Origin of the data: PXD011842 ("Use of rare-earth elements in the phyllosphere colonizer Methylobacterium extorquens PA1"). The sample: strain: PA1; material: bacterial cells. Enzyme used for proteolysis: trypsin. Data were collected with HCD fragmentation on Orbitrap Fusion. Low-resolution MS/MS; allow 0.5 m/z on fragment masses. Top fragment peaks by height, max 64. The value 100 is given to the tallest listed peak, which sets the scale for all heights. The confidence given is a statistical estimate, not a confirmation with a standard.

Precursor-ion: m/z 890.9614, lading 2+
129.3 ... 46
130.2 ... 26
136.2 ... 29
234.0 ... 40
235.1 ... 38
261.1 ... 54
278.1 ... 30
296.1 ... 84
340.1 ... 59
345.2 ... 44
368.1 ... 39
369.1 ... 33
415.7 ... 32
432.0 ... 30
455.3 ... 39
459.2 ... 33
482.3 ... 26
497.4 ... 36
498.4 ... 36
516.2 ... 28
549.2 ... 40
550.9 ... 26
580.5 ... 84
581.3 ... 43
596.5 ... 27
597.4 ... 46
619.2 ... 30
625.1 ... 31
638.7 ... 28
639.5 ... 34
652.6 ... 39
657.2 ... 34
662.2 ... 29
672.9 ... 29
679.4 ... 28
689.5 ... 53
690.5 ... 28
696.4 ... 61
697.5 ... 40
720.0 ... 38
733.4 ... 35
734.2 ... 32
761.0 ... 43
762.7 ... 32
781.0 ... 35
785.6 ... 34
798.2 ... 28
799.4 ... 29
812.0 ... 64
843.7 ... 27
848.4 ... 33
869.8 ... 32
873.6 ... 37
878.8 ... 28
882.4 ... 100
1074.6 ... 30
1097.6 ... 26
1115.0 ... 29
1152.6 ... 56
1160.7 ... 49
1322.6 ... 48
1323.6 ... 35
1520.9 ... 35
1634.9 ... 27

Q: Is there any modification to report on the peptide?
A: No, nothing to report.

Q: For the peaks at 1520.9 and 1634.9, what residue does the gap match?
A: The spacing comes out at 114.0. That corresponds to asparagine (N), residue mass 114.0.

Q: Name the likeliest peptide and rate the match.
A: YGVGVGRPGFTWSGVNK [confident, 99%]

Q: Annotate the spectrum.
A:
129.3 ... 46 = unassigned
130.2 ... 26 = unassigned
136.2 ... 29 = unassigned
234.0 ... 40 = unassigned
235.1 ... 38 = unassigned
261.1 ... 54 = y2
278.1 ... 30 = unassigned
296.1 ... 84 = unassigned
340.1 ... 59 = unassigned
345.2 ... 44 = unassigned
368.1 ... 39 = unassigned
369.1 ... 33 = unassigned
415.7 ... 32 = unassigned
432.0 ... 30 = unassigned
455.3 ... 39 = unassigned
459.2 ... 33 = unassigned
482.3 ... 26 = unassigned
497.4 ... 36 = unassigned
498.4 ... 36 = y9²⁺
516.2 ... 28 = b6-NH3
549.2 ... 40 = unassigned
550.9 ... 26 = unassigned
580.5 ... 84 = unassigned
581.3 ... 43 = unassigned
596.5 ... 27 = unassigned
597.4 ... 46 = unassigned
619.2 ... 30 = unassigned
625.1 ... 31 = y11²⁺
638.7 ... 28 = unassigned
639.5 ... 34 = b12²⁺
652.6 ... 39 = unassigned
657.2 ... 34 = unassigned
662.2 ... 29 = unassigned
672.9 ... 29 = unassigned
679.4 ... 28 = unassigned
689.5 ... 53 = b7
690.5 ... 28 = unassigned
696.4 ... 61 = unassigned
697.5 ... 40 = unassigned
720.0 ... 38 = unassigned
733.4 ... 35 = unassigned
734.2 ... 32 = unassigned
761.0 ... 43 = b15²⁺
762.7 ... 32 = unassigned
781.0 ... 35 = y15²⁺
785.6 ... 34 = unassigned
798.2 ... 28 = unassigned
799.4 ... 29 = unassigned
812.0 ... 64 = unassigned
843.7 ... 27 = b9
848.4 ... 33 = unassigned
869.8 ... 32 = unassigned
873.6 ... 37 = unassigned
878.8 ... 28 = unassigned
882.4 ... 100 = unassigned
1074.6 ... 30 = b11-NH3 or y10-H2O
1097.6 ... 26 = unassigned
1115.0 ... 29 = unassigned
1152.6 ... 56 = unassigned
1160.7 ... 49 = unassigned
1322.6 ... 48 = unassigned
1323.6 ... 35 = unassigned
1520.9 ... 35 = b15
1634.9 ... 27 = b16